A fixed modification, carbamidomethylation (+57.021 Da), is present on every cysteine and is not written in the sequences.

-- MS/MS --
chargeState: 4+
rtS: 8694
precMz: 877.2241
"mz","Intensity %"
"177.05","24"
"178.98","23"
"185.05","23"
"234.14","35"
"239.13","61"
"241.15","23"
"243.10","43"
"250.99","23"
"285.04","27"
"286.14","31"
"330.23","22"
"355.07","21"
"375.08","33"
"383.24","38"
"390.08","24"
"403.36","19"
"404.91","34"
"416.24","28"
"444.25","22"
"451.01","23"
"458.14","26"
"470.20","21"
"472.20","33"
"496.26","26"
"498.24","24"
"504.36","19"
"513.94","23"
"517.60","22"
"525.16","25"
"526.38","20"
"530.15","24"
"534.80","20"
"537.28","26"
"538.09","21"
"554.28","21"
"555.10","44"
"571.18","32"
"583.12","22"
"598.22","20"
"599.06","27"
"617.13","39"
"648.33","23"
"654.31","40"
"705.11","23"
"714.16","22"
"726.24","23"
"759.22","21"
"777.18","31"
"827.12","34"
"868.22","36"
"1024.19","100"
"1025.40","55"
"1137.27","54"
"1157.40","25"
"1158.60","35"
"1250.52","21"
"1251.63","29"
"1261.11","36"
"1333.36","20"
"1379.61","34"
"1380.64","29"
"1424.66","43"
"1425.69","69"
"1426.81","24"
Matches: unassigned

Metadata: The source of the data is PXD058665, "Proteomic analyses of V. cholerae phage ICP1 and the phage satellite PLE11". Species listed for the study: Vibrio cholerae O1 biovar El Tor str. N16961 and Vibrio phage ICP1_2006_E. Sample conditions: strain: ICP1_2006_Dha_E deltaCRISPR deltacas2-3; material: purified ICP1 virions; genotype: PLE-negative host; treatment: infection with ICP1_2006_Dha_E deltaCRISPR deltacas2-3 at MOI 2.5. The proteins had been digested by trypsin. Note that the data were acquired on Orbitrap Fusion Lumos with HCD fragmentation. Fragment masses are of low resolution, good to about 0.5 m/z.